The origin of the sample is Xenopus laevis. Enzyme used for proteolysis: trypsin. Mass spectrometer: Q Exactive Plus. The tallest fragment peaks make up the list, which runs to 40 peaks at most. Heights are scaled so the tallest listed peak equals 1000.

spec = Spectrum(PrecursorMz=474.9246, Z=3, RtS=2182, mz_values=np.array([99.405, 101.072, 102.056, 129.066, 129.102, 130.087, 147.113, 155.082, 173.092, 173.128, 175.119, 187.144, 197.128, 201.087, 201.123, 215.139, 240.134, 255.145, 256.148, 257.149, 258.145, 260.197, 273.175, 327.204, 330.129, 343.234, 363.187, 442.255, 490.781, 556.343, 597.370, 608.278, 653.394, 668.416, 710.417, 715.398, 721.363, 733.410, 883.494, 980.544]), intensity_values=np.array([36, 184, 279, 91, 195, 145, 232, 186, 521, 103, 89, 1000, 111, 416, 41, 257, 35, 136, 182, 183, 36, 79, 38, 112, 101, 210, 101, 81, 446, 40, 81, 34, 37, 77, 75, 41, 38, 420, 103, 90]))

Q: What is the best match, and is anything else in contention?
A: {"AEELPSQAHSIIK": "almost certain, 99%"}

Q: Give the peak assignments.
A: y(3) 2+ 187.14, a(2) 173.09, y(9) 2+ 490.78, b(2) 201.09, E immonium 102.06, y(1) 147.11, y(1)-H2O 129.10, Q immonium 101.07, y(1)-NH3 130.09, internal SI-CO 173.13, y(8) 883.49, b(3) 330.13, y(9) 980.54, y(8) 2+ 442.26, y(5) 597.37, y(2) 260.20, y(6) 668.42, internal SI 201.12, internal PSQAHS 608.28
Looks chimeric with: GAEAANVTGPGGVPVK (3+, m/z 475.26): b(2) 129.07, y(3) 343.23, y(6) 556.34, y(7) 653.39, y(8) 710.42